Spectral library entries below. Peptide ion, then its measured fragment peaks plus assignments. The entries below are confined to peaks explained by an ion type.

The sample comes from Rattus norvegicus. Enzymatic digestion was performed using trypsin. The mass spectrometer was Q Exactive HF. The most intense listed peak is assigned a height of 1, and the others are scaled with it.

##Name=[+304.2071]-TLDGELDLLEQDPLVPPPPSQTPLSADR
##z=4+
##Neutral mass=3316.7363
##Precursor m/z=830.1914
Ion m/z, INTENSITY, Ion
167.118, 0.05, int PP-CO
175.119, 0.09, y1
183.149, 0.13, int PL-CO
185.092, 0.02, int PS
187.071, 0.04, int GE
195.113, 0.06, int PP
201.123, 0.03, int LS
211.144, 0.12, int PL
213.087, 0.02, int DP
229.118, 0.08, int LD
243.134, 0.03, int EL
244.093, 0.04, int QD
305.214, 0.03, tag ion
310.213, 0.03, int PLV
326.171, 0.05, int DPL
355.125, 0.06, int EQD-H2O
373.135, 0.02, int EQD
406.262, 0.08, b1
448.215, 0.02, y4
511.251, 0.02, int PPSQT
519.346, 0.10, b2
634.373, 0.23, b3
658.352, 0.18, y6
691.394, 0.17, b4
759.399, 0.07, y7
792.443, 0.05, a5
802.426, 0.05, b5-H2O
820.437, 0.58, b5
869.451, 0.04, y8-H2O
887.458, 0.05, y8
933.521, 0.13, b6
974.489, 0.12, y9
1030.537, 0.05, b7-H2O
1048.548, 0.79, b7
1053.526, 0.05, y10-H2O
1071.543, 0.43, y10
1150.584, 0.04, y11-H2O
1151.577, 0.06, y11-NH3
1161.632, 0.27, b8
1168.595, 1.00, y11
1248.629, 0.02, y12-NH3
1265.648, 0.48, y12
1274.717, 0.09, b9
1345.686, 0.06, y13-NH3
1362.701, 0.67, y13
1403.760, 0.05, b10
1646.844, 0.04, b12
Conf.: firm, 99%

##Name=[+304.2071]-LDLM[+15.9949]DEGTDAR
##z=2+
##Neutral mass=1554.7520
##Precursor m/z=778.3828
Ion m/z, INTENSITY, Ion
158.092, 0.05, y1-NH3
175.119, 0.15, y1
229.129, 0.04, y2-NH3
246.156, 1.00, y2
305.214, 0.10, tag ion
361.183, 0.03, y3
390.304, 0.06, a1
418.298, 0.13, b1
505.330, 0.07, a2
519.252, 0.17, y5
533.325, 0.26, b2
618.413, 0.07, a3
630.284, 0.03, y6-H2O
646.410, 0.11, b3
648.295, 0.43, y6
729.447, 0.05, b4-CH4SO
763.322, 0.08, y7
793.446, 0.04, b4
844.474, 0.21, b5-CH4SO
846.362, 0.05, y8-CH4SO
908.471, 0.06, b5
959.443, 0.33, y9-CH4SO
973.516, 0.07, b6-CH4SO
1023.441, 0.07, y9
1074.470, 0.13, y10-CH4SO
1138.470, 0.03, y10
1246.613, 0.29, b9-CH4SO
1292.602, 0.03, b9-H2O
1310.610, 0.07, b9
Conf.: firm, 99%

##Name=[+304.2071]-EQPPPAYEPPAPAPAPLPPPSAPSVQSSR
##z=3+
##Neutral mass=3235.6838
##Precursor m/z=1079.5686
Ion m/z, INTENSITY, Ion
136.076, 0.02, imm. Y
141.102, 0.04, int PA-CO
167.118, 0.02, int PP-CO
169.097, 0.09, int PA
183.149, 0.03, int PL-CO
195.113, 0.05, int PP
211.144, 0.02, int PL
266.150, 0.18, int PPA
337.187, 0.07, int PAPA
363.202, 0.04, int PPPA
379.234, 0.06, int PAPL
434.239, 0.11, int PPAPA
434.257, 0.03, b1
450.234, 0.02, int PPPSA
477.241, 0.02, y4
526.265, 0.03, int PPPAY
534.320, 0.02, a2
547.323, 0.04, int PAPAPL
558.255, 0.04, int PPAYE
562.315, 0.26, b2
655.308, 0.15, int PPPAYE
659.368, 0.10, b3
756.421, 0.04, b4
760.394, 0.14, y7
831.431, 0.04, y8
896.514, 0.02, a6
918.463, 0.03, y9
924.510, 0.11, b6
1015.516, 0.21, y10
1059.579, 0.02, a7
1087.571, 0.10, b7
1095.545, 0.02, y11-NH3
1112.568, 0.42, y11
1188.622, 0.03, a8
1191.610, 0.02, y12-H2O
1199.593, 0.02, b8-NH3
1209.621, 1.00, y12
1216.616, 0.40, b8
1313.669, 0.02, b9
1322.707, 0.03, y13
1419.759, 0.28, y14
1481.759, 0.05, b11
1490.796, 0.03, y15
1587.848, 0.22, y16
1649.849, 0.02, b13
1658.885, 0.02, y17
1755.937, 0.14, y18
1826.976, 0.02, y19
1924.027, 0.03, y20
2021.080, 0.37, y21
Conf.: firm, 99%

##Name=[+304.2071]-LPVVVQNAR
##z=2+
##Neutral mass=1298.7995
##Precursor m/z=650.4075
Ion m/z, INTENSITY, Ion
158.092, 0.03, y1-NH3
175.119, 0.10, y1
229.129, 0.01, y2-NH3
246.156, 0.02, y2
296.197, 0.06, int PVV
305.214, 0.16, tag ion
343.173, 0.03, y3-NH3
360.199, 0.02, y3
390.304, 0.18, a1
395.265, 0.03, int PVVV
418.298, 0.39, b1
471.231, 0.02, y4-NH3
488.257, 0.02, y4
515.351, 0.02, b2
523.324, 0.03, int PVVVQ
586.425, 0.02, a3
587.325, 0.03, y5
614.420, 0.10, b3
637.365, 0.02, int PVVVQN
686.394, 0.05, y6
713.488, 0.13, b4
785.463, 0.02, y7
812.557, 0.06, b5
865.489, 0.06, y8-NH3
882.515, 0.83, y8
940.617, 0.02, b6
1299.807, 1.00, prec
Conf.: firm, 99%

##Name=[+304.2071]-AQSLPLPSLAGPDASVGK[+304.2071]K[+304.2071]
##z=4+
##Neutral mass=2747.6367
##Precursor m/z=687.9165
Ion m/z, INTENSITY, Ion
280.166, 0.14, int SLP-H2O
298.176, 0.12, int SLP
305.215, 0.41, tag ion
348.257, 0.15, a1
376.251, 0.14, b1
451.320, 0.50, y1
504.311, 0.14, b2
573.332, 0.36, b3-H2O
591.342, 0.53, b3
676.431, 0.18, a4
704.426, 1.00, b4
801.479, 0.10, b5
914.563, 0.45, b6
940.644, 0.32, y3
1039.713, 0.13, y4
1126.749, 0.17, y5
1197.780, 0.30, y6
1409.859, 0.51, y8
1466.882, 0.49, y9
1537.922, 0.33, y10
1835.088, 0.13, y13
Conf.: firm, 99%